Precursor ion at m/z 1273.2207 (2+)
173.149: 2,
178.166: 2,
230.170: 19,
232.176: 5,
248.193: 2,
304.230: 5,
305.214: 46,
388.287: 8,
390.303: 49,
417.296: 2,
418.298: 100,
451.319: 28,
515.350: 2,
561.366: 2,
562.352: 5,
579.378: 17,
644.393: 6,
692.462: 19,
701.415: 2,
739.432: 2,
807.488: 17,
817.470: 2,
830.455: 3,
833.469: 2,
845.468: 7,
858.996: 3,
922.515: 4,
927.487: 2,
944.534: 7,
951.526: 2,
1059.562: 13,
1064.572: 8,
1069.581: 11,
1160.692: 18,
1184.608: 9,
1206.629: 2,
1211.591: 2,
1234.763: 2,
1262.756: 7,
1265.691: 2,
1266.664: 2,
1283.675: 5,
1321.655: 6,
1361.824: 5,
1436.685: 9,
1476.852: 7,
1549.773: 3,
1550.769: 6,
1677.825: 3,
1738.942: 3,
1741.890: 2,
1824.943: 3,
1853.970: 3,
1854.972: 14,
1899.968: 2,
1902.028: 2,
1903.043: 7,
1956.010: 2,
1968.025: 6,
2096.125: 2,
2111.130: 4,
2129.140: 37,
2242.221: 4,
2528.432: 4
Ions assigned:
451.319  y1
579.378  y2
692.462  y3
807.488  y4
922.515  y5
1069.581  y6
1184.608  y7
1283.675  y8
1902.028  y11
951.526  y11^2
1064.572  y13^2
418.298  b1
515.350  b2
644.393  b3
701.415  b4
830.455  b5
1262.756  b6
1361.824  b7
1476.852  b8
1738.942  b10
1853.970  b11
927.487  b11^2
561.366  y2-H2O
562.352  y2-NH3
390.303  a1
1234.763  a6
845.468  int. PEGEK(+304.21)
944.534  int. PEGEK(+304.21)V
305.214  intact tag
Peptide: (+304.21)-IPEGEK(+304.21)VDFDDIQK(+304.21), 99%
PTMs: a TMTpro tag on the N-terminus, a TMTpro tag on K6 and a TMTpro tag on K14; Calculated monoisotopic mass: 2544.4257 Da; Matched intensity: 65%; Backbone bonds with an ion: 13 of 13; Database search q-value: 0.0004; Protein: Troponin T, fast skeletal muscle (Tnnt3, Q9QZ47); Location: 62-75; Protein's organism: Mus musculus; Precursor neutral mass: 2544.427 Da; Stretches of unproven order: none

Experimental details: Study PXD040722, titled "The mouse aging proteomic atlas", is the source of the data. Sample source (organism): Mus musculus. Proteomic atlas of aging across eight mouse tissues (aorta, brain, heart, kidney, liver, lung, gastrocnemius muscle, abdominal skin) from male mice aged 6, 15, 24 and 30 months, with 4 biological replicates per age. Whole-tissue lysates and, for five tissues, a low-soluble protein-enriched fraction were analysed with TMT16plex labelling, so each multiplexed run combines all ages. Experimental condition: strain: C57BL/6J; genotype: wild type; mixed in run: ages 6, 15, 24 and 30 months. The peptides result from digestion with trypsin. MS/MS acquired on Orbitrap Fusion Lumos.